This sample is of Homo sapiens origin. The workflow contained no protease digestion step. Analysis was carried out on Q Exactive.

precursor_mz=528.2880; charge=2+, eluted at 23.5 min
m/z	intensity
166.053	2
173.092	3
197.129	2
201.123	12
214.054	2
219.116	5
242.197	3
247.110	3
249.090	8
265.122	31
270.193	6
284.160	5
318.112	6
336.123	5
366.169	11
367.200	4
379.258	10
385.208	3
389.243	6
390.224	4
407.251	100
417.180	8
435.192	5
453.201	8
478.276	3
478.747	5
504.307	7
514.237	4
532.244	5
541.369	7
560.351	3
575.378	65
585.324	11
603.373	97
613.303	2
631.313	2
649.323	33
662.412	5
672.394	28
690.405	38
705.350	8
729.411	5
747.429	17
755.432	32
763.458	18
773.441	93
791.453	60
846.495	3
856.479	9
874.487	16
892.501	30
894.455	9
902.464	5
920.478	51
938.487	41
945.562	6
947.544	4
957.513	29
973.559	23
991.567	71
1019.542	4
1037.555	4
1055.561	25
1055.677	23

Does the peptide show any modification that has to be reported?
Yes - oxidation on M8.

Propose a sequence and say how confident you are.
RIHPVSTM[+15.9949]V (confidence 0.99)

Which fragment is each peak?
| m/z | ion |
|---|---|
| 265.122 | y2 |
| 366.169 | y3 |
| 453.201 | y4 |
| 649.323 | y6 |
| 270.193 | b2 |
| 407.251 | b3 |
| 504.307 | b4 |
| 603.373 | b5 |
| 690.405 | b6 |
| 791.453 | b7 |
| 938.487 | b8 |
| 201.123 | y2-CH4SO |
| 247.110 | y2-H2O |
| 435.192 | y4-H2O |
| 585.324 | y6-CH4SO |
| 631.313 | y6-H2O |
| 389.243 | b3-H2O |
| 390.224 | b3-NH3 |
| 672.394 | b6-H2O |
| 773.441 | b7-H2O |
| 874.487 | b8-CH4SO |
| 920.478 | b8-H2O |
| 242.197 | a2 |
| 379.258 | a3 |
| 575.378 | a5 |
| 662.412 | a6 |
| 763.458 | a7 |
| 1055.561 | precursor |
| 197.129 | PV internal |
| 249.090 | TM[+15.9949] internal |
| 284.160 | PVS internal |
| 318.112 | STM[+15.9949]-H2O internal |
| 336.123 | STM[+15.9949] internal |
| 385.208 | PVST internal |
| 532.244 | PVSTM[+15.9949] internal |

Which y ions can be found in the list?
y2, y3, y4 and y6.